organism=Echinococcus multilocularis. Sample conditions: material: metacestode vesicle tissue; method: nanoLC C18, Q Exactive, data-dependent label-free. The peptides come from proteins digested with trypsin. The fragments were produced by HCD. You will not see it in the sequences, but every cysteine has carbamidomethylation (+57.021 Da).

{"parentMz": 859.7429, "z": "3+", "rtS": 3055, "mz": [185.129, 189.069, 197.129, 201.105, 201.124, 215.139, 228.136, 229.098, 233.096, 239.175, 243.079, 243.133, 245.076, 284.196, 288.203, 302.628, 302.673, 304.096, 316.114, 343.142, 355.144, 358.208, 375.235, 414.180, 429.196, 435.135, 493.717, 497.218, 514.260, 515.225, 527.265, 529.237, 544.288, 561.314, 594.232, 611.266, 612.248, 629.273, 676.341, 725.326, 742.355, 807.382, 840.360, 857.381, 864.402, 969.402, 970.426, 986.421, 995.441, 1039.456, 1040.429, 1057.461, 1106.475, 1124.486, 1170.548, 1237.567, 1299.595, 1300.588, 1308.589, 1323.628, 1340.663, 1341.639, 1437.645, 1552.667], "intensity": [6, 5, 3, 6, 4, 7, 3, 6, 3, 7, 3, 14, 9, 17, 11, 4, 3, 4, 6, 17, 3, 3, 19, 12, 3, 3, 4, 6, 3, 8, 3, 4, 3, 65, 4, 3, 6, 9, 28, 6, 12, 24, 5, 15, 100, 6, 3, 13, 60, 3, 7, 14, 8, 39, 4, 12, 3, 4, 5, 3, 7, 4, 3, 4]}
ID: GIIPMNATNLDEALEMGMDWSLR
ID confidence: very high, 99%
Formula: C110H177N29O36S3
Calculated monoisotopic mass: 2576.2073 Da
Mass error: -0.2 ppm
Source protein: RNA-splicing ligase RtcB homolog (EmuJ_001000200, A0A068YG30)
Position in protein: 159-181
Protein's organism: Echinococcus multilocularis
Observed mass: 2576.207 Da
Residues the ladder does not order: G1-I3, P4-L10, E12-A13, L22-R23
Interpreted peaks:
- internal AL, 185.129
- internal MG, 189.069
- internal SL, 201.124
- internal LE-CO, 215.139
- internal NL, 228.136
- internal LE, 243.133
- internal DE, 245.076
- b3, 284.196
- y2, 288.203
- internal GMD, 304.096
- internal DEA, 316.114
- internal PMN, 343.142
- y3-NH3, 358.208
- y3, 375.235
- internal PMNA, 414.180
- internal LDEA, 429.196
- internal MGMD, 435.135
- internal PMNAT, 515.225
- y4-NH3, 544.288
- y4, 561.314
- internal PMNATN, 629.273
- y5, 676.341
- y6, 807.382
- y7, 864.402
- y8, 995.441
- y9-H2O, 1106.475
- y9, 1124.486
- y10, 1237.567
- b13-NH3, 1323.628
- y12, 1437.645
- y13, 1552.667